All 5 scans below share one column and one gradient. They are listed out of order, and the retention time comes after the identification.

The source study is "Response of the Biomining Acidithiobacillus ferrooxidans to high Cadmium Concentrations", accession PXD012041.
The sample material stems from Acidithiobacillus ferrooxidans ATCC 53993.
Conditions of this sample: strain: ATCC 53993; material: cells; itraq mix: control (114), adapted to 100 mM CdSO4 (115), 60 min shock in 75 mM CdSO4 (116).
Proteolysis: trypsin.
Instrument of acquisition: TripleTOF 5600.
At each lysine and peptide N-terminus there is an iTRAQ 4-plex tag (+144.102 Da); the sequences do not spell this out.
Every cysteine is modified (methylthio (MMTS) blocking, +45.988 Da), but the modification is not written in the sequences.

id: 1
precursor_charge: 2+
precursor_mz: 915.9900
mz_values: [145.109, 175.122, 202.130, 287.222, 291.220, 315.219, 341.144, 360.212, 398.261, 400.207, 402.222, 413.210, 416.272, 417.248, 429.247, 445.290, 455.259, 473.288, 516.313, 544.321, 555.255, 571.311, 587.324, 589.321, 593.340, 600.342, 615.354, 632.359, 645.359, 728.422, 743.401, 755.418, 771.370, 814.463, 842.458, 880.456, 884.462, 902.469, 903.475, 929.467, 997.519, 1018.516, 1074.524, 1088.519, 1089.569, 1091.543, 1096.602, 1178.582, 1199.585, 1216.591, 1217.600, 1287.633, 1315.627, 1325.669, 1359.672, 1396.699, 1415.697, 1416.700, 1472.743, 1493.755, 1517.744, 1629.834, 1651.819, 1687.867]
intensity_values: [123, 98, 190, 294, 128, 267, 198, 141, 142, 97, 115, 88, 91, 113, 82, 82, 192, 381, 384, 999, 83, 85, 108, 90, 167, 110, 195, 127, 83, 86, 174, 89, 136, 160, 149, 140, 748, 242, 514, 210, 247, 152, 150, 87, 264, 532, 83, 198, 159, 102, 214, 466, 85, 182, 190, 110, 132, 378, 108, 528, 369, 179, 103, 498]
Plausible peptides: {"GITGAAQADWAEVLER": 0.99}
Interpreted peaks: 175.12 (y1); 417.25 (y3); 516.31 (y4); 645.36 (y5); 902.47 (y7); 1088.52 (y9); 1216.59 (y10); 1287.63 (y11); 1415.70 (y13); 1629.83 (y15); 202.13 (b1); 315.22 (b2); 473.29 (b4); 544.32 (b5); 615.35 (b6); 814.46 (b8); 929.47 (b9); 1315.63 (b12); 884.46 (y7-H2O); 1199.59 (y10-NH3); 1396.70 (b13-H2O); 287.22 (a2); 445.29 (a4); 145.11 (tag ion)
Further peaks fit a co-eluting peptide: QSIAPGGEIVSAPAFSPNGTELAYAR (3+, m/z 916.48): 593.34 (y5); 755.42 (b7); 880.46 (y8); 1091.54 (y10); 1178.58 (y11)
tR = 122.2 min

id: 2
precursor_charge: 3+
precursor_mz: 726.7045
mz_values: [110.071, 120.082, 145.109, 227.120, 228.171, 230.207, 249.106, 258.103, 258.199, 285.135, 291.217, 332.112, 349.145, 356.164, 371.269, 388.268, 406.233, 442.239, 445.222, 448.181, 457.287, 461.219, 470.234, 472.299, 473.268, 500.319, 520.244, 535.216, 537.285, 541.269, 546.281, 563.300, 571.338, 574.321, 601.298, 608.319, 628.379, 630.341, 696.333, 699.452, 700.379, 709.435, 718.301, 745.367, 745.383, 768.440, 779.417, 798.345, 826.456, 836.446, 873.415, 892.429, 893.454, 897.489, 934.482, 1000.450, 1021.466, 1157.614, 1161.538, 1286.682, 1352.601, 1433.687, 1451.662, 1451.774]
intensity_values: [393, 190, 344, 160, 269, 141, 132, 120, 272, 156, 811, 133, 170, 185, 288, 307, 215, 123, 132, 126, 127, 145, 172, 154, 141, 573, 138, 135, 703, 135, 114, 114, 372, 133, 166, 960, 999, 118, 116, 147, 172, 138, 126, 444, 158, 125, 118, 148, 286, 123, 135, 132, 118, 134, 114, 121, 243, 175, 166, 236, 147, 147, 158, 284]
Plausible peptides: {"LLEAGVVSEDEFHAMDK": 0.99}
Interpreted peaks: 291.22 (y1); 537.29 (y3); 608.32 (y4); 745.38 (y5); 892.43 (y6); 1352.60 (y10); 1451.66 (y11); 500.32 (b3); 628.38 (b5); 1157.61 (b10); 1286.68 (b11); 709.44 (b6-H2O); 332.11 (internal-SED); 110.07 (immonium H); 120.08 (immonium F); 145.11 (tag ion)
tR = 107.8 min

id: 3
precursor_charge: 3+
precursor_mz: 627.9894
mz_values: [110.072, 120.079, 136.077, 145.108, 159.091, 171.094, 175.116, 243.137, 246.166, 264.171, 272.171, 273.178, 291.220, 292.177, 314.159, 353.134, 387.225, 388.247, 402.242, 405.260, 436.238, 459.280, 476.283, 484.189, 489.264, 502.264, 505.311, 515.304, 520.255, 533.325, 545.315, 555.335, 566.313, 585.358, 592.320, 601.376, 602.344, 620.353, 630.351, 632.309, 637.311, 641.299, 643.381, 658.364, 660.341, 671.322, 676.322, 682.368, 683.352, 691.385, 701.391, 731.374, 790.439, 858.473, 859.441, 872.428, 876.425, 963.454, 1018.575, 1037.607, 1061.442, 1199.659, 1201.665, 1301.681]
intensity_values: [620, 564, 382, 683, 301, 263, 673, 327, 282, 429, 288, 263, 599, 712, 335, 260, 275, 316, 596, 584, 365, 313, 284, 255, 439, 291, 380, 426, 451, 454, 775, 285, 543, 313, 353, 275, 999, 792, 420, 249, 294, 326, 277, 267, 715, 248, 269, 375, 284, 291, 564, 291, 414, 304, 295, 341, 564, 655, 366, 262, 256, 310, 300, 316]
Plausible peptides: {"FLQSVAESSEDAWIR": 0.99}
Interpreted peaks: 175.12 (y1); 545.32 (y4); 660.34 (y5); 876.43 (y7); 963.45 (y8); 292.18 (b1); 405.26 (b2); 533.33 (b3); 620.35 (b4); 515.30 (b3-H2O); 602.34 (b4-H2O); 120.08 (immonium F); 159.09 (immonium W); 145.11 (tag ion)
tR = 126.0 min

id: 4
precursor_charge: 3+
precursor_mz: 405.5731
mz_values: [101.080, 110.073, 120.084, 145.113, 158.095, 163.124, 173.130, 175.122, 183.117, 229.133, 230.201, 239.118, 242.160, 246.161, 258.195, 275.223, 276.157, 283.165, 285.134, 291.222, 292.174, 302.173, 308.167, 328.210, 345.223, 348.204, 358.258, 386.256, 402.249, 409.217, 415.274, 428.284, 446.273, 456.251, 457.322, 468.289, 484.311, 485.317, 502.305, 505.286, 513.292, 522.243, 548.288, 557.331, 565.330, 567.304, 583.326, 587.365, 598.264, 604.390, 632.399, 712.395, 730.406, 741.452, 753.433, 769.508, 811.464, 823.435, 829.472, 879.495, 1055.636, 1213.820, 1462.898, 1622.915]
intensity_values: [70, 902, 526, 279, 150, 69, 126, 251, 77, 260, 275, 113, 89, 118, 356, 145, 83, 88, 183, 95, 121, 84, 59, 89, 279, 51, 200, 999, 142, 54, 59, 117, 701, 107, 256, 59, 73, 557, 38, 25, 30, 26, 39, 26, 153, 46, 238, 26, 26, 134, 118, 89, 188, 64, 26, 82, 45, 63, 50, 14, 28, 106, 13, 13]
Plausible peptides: {"LQVFHTVAR": 0.99}
Interpreted peaks: 175.12 (y1); 246.16 (y2); 345.22 (y3); 446.27 (y4); 583.33 (y5); 292.17 (y5 2+); 730.41 (y6); 829.47 (y7); 258.20 (b1); 386.26 (b2); 485.32 (b3); 632.40 (b4); 158.10 (y1-NH3); 229.13 (y2-NH3); 565.33 (y5-H2O); 283.17 (y5-H2O 2+); 712.40 (y6-H2O); 811.46 (y7-H2O); 468.29 (b3-NH3); 230.20 (a1); 358.26 (a2); 457.32 (a3); 239.12 (internal-HT); 110.07 (immonium H); 120.08 (immonium F)
tR = 64.0 min

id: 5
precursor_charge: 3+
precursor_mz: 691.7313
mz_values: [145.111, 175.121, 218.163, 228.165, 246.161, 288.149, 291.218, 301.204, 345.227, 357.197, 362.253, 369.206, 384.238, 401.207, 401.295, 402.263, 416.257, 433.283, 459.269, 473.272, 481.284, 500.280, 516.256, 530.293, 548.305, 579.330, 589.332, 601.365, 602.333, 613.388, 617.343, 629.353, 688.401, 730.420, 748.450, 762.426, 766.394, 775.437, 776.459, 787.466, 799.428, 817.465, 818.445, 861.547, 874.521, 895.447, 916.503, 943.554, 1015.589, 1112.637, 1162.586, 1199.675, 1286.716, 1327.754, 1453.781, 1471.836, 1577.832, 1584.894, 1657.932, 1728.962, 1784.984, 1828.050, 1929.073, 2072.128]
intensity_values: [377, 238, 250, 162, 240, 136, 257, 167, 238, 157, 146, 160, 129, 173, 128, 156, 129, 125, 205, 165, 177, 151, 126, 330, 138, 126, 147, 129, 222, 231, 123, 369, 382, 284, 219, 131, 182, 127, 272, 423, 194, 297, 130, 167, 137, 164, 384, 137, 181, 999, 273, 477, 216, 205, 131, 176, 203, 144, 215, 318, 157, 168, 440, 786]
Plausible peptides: {"TVAGEKSPVEVSAEILR": 0.99}
Interpreted peaks: 175.12 (y1); 401.30 (y3); 601.37 (y5); 688.40 (y6); 787.47 (y7); 916.50 (y8); 1015.59 (y9); 1112.64 (y10); 1199.68 (y11); 1471.84 (y12); 1657.93 (y14); 1728.96 (y15); 1828.05 (y16); 246.16 (b1); 345.23 (b2); 416.26 (b3); 602.33 (b5); 874.52 (b6); 481.28 (b7 2+); 1286.72 (b10); 548.31 (y10-NH3 2+); 943.55 (b7-H2O); 218.16 (a1); 401.21 (internal-SAEI); 459.27 (internal-GEK); 145.11 (tag ion)
tR = 94.8 min